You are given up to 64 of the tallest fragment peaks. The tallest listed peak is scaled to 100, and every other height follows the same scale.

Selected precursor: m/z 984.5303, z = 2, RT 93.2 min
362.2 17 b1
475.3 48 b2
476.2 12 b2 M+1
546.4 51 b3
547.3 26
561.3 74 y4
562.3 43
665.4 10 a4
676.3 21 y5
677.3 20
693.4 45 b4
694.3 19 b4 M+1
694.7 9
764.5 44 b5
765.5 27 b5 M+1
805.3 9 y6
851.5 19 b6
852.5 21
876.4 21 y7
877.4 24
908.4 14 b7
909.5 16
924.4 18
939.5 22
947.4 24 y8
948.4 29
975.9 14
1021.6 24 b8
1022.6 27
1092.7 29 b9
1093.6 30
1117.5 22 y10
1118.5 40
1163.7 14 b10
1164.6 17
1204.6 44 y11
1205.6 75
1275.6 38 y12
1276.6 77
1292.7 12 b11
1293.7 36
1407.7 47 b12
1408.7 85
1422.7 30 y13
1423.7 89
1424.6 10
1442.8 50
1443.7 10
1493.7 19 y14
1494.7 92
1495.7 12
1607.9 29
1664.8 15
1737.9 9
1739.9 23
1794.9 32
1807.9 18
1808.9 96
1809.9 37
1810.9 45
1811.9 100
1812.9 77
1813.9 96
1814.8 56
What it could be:
#1 [TMTpro]-GLAFASGLAAEDC[Carbamidomethyl]LLR [almost certain]
Modified residues: a TMTpro tag on the N-terminus and carbamidomethylation on C13; Molecular formula: C80[13C]7H143N21[15N]2O26S; Precursor error: -0.5 ppm; Share of listed intensity explained: 33%; Backbone bonds with an ion: 12 of 15; Order not fixed by the main ion series: C13-R16

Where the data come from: The biological source of the sample is Streptomyces formicae. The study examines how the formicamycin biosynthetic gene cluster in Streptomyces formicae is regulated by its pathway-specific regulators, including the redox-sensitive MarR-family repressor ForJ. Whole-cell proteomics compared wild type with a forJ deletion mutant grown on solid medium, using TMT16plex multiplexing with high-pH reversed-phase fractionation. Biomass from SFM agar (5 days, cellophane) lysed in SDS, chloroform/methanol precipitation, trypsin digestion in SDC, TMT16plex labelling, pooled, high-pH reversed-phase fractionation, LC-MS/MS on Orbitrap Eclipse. The sample: material: whole-cell biomass; medium: SFM agar; time: 5 days growth. Digestion protease: trypsin. Instrument: Orbitrap Eclipse (fragmentation by CID). Fragments were measured at unit resolution, so match them within 0.5 m/z.